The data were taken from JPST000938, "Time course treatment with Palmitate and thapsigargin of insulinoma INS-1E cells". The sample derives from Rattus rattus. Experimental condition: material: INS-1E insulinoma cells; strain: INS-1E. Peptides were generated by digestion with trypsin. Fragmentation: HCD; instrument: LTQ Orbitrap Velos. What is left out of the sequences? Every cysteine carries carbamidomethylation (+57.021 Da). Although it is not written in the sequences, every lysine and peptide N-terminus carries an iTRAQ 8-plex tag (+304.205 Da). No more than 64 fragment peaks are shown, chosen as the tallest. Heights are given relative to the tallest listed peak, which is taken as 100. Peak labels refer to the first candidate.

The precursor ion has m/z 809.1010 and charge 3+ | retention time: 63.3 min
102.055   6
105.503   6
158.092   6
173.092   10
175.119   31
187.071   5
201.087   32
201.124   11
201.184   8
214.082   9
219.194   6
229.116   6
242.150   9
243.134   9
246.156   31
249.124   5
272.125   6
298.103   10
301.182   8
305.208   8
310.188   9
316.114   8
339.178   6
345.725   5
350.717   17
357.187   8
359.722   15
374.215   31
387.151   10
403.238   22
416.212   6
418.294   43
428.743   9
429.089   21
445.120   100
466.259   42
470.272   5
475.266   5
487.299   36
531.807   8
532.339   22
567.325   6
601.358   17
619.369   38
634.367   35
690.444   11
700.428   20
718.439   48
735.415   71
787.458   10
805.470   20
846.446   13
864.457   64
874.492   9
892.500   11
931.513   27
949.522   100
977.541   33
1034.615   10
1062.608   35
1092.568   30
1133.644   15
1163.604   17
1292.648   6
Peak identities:
102.055	imm E
158.092	y1-NH3
173.092	int(AE-CO)
175.119	y1
187.071	int(AD)
201.087	int(AE)
201.124	int(DL-CO)
229.116	int(DL)
242.150	int(LQ)
243.134	int(LE)
246.156	y2
249.124	int(TF)
272.125	int(AEA)
298.103	int(EAD-H2O)
305.208	tag ion
316.114	int(EAD)
357.187	y3-NH3
374.215	y3
387.151	int(AEAD)
418.294	b1
470.272	y4-NH3
487.299	y4
532.339	b2
601.358	b3-H2O
619.369	b3
634.367	y5
690.444	a4
700.428	b4-H2O
718.439	b4
735.415	y6
787.458	b5-H2O
805.470	b5
846.446	y7-H2O
864.457	y7
874.492	b6-H2O
892.500	b6
931.513	b7-H2O
949.522	b7
977.541	y8
1034.615	a8
1062.608	b8
1092.568	y9
1133.644	b9
1163.604	y10
1292.648	y11
Top candidate: INSVSSGLAEADLETFLQAR - high, 99%
Monoisotopic mass: 2424.2803 Da; Share of listed intensity explained: 76%; Backbone bonds with an ion: 19 of 19; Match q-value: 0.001; From protein: Citramalyl-CoA lyase, mitochondrial (Clybl, Q5I0K3); Protein positions: 106-125; Precursor neutral mass: 2424.281 Da; Residues whose order the peaks leave open: none